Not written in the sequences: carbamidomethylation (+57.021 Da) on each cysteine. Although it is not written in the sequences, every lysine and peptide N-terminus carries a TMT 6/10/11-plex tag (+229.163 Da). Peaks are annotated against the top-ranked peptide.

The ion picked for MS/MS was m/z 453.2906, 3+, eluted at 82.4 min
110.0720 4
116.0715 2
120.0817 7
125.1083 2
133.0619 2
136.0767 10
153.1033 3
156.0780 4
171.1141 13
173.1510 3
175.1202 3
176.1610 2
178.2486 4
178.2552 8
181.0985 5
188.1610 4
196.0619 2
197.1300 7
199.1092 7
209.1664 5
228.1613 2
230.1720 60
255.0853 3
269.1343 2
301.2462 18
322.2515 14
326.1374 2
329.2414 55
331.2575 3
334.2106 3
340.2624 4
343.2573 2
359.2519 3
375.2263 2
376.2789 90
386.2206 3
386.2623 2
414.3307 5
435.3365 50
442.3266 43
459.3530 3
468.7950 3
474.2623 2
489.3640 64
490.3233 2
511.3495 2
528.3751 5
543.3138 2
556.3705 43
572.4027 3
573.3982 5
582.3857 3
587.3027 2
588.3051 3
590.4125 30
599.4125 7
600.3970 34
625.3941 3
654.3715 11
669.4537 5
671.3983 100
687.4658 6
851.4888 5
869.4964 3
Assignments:
| m/z | ion |
|---|---|
| 376.2789 | y1 |
| 489.3640 | y2 |
| 590.4125 | y3 |
| 687.4658 | y4 |
| 329.2414 | b1 |
| 442.3266 | b2 |
| 556.3705 | b3 |
| 671.3983 | b4 |
| 869.4964 | b6 |
| 359.2519 | y1-NH3 |
| 572.4027 | y3-H2O |
| 669.4537 | y4-H2O |
| 654.3715 | b4-NH3 |
| 851.4888 | b6-H2O |
| 301.2462 | a1 |
| 414.3307 | a2 |
| 528.3751 | a3 |
| 171.1141 | internal-PT-CO |
| 181.0985 | internal-PT-H2O |
| 199.1092 | internal-PT |
| 230.1720 | cleaved tag |
Proposed sequence: VLNDPTLK (0.99)
Chemical formula: C56[13C]8H110N12[15N]2O17 | Error: +8.6 ppm | Species: Desulfitobacterium hafniense

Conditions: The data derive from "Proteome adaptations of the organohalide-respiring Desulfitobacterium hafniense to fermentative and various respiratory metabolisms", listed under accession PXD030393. In terms of species, the sample is from Desulfitobacterium hafniense DCB-2. The digestion used trypsin. Fragmentation by HCD; spectra measured on Orbitrap Fusion Lumos.